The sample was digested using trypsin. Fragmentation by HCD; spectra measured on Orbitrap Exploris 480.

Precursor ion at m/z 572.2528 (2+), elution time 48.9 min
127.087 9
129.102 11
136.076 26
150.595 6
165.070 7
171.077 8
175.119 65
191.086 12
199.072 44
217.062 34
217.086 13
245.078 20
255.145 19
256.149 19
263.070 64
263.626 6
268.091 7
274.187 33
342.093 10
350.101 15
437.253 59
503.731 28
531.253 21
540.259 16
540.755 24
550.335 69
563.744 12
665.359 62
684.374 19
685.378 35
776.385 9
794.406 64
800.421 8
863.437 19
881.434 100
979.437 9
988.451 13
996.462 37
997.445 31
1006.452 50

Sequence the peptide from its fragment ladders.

Taking the precursor at m/z 572.2528 with its charge of 2+, we get a neutral mass of 1142.491 Da.

The y ions, taken from the C-terminus, build up from water plus a proton (19.018):
y1 175.119: +156.101 = R
y2 274.187: +99.068 = V
y3 437.253: +163.066 = Y
y4 550.335: +113.082 = L/I
y5 665.359: +115.024 = D
y6 794.406: +129.047 = E
y7 881.434: +87.028 = S
y8 996.462: +115.028 = D
Difference between MH+ and the last y ion: 147.04 = M(+15.99)

Reading the b ions from the N-terminus, with a proton (1.007) as the start:
b2 263.070: +262.063 = possibly D + M(+15.99), or M + M
b3 350.101: +87.031 = S

Result: M[Oxidation]DSEDLYVR, 1142.491 Da (calculated). The ladders do not distinguish L from I.

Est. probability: 0.99
Labelled peaks: imm Y 136.08 | y1 175.12 | b2-CH4SO 199.07 | int. ED 245.08 | b2 263.07 | y2 274.19 | b3 350.10 | y3 437.25 | y4 550.34 | p-NH3++ 563.74 | y5 665.36 | y6-H2O 776.39 | y6 794.41 | y7-H2O 863.44 | y7 881.43 | y8-NH3 979.44 | y8 996.46